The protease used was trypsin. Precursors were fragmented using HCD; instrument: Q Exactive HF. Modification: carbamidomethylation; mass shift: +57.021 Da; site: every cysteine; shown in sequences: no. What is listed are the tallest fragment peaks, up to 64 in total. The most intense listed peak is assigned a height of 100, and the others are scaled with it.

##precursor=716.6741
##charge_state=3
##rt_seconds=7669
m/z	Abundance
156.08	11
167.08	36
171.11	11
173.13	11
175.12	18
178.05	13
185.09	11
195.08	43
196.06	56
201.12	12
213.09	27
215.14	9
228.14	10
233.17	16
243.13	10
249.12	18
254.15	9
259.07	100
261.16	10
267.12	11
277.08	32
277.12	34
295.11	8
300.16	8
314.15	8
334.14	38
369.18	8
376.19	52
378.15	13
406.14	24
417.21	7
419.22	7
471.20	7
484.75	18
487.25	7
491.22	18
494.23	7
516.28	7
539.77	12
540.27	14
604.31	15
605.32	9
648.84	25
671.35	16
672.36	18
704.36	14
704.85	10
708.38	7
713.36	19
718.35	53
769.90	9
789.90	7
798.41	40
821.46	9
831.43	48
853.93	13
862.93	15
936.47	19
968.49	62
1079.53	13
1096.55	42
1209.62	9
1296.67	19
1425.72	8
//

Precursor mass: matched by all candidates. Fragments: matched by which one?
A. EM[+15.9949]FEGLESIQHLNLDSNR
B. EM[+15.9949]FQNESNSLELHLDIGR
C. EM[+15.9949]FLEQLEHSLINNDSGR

The answer is A. Tally of matched b and y ions: 20 for A, 4 for B and 4 for C.

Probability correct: 0.99
Assigned peaks: 171.11: int(GL); 173.13: int(SI-CO); 175.12: y1+; 201.12: int(SI); 213.09: b2-CH4SO+; 215.14: int(LE-CO); 228.14: int(LN); 243.13: int(LE); 249.12: int(FE-CO); 259.07: b2-H2O+; 267.12: int(M[+15.9949]F-CO); 277.08: b2+; 277.12: int(FE); 295.11: int(M[+15.9949]F); 300.16: int(EGL); 334.14: int(FEG); 376.19: y3+; 406.14: b3-H2O+; 484.75: y8++; 491.22: y4+; 539.77: y9-H2O++; 540.27: y9-NH3++; 604.31: y5+; 605.32: y10++; 648.84: y11++; 704.36: y12-H2O++; 704.85: y12-NH3++; 713.36: y12++; 718.35: y6+; 769.90: y13++; 789.90: y14-NH3++; 798.41: y14++; 831.43: y7+; 853.93: y15-H2O++; 862.93: y15++; 936.47: y16++; 968.49: y8+; 1079.53: y9-NH3+; 1096.55: y9+; 1209.62: y10+; 1296.67: y11+; 1425.72: y12+